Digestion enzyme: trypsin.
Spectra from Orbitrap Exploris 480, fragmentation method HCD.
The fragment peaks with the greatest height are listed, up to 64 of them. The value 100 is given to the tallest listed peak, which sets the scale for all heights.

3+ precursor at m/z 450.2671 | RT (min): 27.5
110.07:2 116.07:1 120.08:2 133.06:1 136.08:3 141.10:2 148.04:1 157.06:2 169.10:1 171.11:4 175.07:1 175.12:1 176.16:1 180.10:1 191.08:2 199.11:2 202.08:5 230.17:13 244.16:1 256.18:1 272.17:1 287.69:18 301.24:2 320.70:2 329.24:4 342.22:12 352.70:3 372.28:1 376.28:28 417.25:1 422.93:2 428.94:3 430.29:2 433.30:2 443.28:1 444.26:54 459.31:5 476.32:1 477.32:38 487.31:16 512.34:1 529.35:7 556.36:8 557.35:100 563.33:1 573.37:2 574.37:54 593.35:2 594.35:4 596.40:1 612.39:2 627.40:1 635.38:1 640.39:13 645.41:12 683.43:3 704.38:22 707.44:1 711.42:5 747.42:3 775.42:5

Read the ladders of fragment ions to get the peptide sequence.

The neutral mass is 1347.779 Da for the 3+ precursor at m/z 450.2671.

y series | from C-terminus | start H2O + H+ (19.018):
y1 376.28: +357.26 = K(+229.16)
y2 477.32: +101.04 = T
y3 574.37: +97.05 = P
y4 645.41: +71.04 = A
Delta (MH+ - last y): 703.38 = a gap, not read here

Beginning at a proton (1.007), read the b ions from the N-terminus:
b1 329.24: +328.23 = V with the terminal +229.16
b2 444.26: +115.02 = D
b3 557.35: +113.09 = L/I
b4 704.38: +147.03 = M(+15.99)
b5 775.42: +71.04 = A
Spacing between the final b ion and MH+ minus water: 555.36 = a gap, not read here

The sequence assigned to this spectrum is (tmt)-VDLM(ox)APTK(tmt), and its computed mass is 1347.784 Da. The steps do not tell L from I, so the letters chosen there are not shown by the ladders.

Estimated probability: 0.99
Peaks accounted for: 141.10 -> AP-CO internal | 169.10 -> AP internal | 171.11 -> PT-CO internal | 199.11 -> PT internal | 230.17 -> cleaved tag | 287.69 -> y3 2+ | 301.24 -> a1 | 329.24 -> b1 | 376.28 -> y1 | 428.94 -> p-CH4SO 3+ | 444.26 -> b2 | 459.31 -> y2-H2O | 477.32 -> y2 | 529.35 -> a3 | 556.36 -> y3-H2O | 557.35 -> b3 | 574.37 -> y3 | 627.40 -> y4-H2O | 640.39 -> b4-CH4SO | 645.41 -> y4 | 704.38 -> b4 | 711.42 -> b5-CH4SO | 747.42 -> a5 | 775.42 -> b5